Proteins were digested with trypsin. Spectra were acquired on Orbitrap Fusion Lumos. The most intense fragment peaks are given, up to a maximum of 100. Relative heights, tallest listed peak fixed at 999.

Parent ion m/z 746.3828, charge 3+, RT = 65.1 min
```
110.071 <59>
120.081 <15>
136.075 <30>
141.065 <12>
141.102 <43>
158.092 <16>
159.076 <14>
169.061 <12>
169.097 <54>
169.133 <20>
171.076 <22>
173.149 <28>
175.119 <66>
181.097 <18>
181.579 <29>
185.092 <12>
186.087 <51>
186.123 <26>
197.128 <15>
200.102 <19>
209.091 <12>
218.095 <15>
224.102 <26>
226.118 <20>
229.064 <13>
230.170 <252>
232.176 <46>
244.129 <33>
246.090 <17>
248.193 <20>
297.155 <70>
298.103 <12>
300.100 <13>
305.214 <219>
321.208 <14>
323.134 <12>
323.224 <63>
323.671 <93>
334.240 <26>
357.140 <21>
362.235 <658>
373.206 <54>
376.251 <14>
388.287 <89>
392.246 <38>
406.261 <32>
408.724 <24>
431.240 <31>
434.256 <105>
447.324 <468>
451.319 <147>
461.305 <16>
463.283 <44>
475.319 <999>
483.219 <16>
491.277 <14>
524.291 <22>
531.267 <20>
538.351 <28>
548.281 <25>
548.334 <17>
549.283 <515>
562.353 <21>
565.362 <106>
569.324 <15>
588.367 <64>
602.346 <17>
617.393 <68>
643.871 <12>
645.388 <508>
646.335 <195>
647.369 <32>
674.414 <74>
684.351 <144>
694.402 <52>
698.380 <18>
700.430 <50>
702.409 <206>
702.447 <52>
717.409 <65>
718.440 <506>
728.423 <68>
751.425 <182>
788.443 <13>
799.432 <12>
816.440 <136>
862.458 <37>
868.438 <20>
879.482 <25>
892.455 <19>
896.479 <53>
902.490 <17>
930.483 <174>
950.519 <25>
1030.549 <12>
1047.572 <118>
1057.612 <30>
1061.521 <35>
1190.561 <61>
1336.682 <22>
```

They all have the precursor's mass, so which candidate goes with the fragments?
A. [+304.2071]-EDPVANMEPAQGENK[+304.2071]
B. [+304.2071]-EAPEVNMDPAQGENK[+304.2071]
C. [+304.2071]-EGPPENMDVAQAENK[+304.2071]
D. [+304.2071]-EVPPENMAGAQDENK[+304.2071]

[+304.2071]-EDPVANMEPAQGENK[+304.2071], choice A.

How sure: very strong, 99%
Interpreted peaks:
y1	451.32
y2	565.36
y3	694.40
y4	751.43
y5	879.48
y6	950.52
y7	1047.57
y7^2	524.29
b1	434.26
b2	549.28
b3	646.34
b5	816.44
b6	930.48
b7	1061.52
b8	1190.56
y2-17	548.33
y5-17	862.46
y5-18^2	431.24
y7-17	1030.55
b2-18	531.27
a1	406.26
a5	788.44
a6	902.49
int. PAQ	297.16
int. PAQGE	483.22
intact tag	305.21
Probable second peptide in the scan: [+304.2071]-TYDPSGDSTLPTC[+57.0215]SK[+304.2071] [z=3] - y2 538.35, b2 569.32, b3 684.35, y3 698.38, y4 799.43, b5 868.44, y5 896.48